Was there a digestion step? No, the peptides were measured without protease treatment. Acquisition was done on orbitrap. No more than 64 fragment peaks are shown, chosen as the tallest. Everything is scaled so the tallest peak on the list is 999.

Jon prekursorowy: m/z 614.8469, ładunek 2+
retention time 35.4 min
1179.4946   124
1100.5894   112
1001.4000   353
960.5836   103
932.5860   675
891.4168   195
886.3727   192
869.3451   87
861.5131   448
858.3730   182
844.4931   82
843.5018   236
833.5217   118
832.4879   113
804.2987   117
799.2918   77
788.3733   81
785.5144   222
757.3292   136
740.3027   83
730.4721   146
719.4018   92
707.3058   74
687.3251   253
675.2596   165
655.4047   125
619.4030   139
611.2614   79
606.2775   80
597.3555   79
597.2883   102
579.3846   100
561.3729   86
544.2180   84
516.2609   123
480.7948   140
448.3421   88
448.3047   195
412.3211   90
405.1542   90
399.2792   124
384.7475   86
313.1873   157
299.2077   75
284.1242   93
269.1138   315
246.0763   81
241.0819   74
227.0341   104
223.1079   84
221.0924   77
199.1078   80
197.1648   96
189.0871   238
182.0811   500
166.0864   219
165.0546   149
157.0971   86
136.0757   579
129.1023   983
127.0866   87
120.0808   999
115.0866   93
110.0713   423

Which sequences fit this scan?
KLFRGKMVSY - 99%

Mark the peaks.
120.08 -> Imm-F, 136.08 -> Imm-Y, 182.08 -> y1, 269.11 -> y2, 480.79 -> b8++, 730.47 -> b6, 833.52 -> a7, 843.50 -> b7-H2O, 844.49 -> b7-NH3, 861.51 -> b7, 932.59 -> a8, 960.58 -> b8, 1100.59 -> y9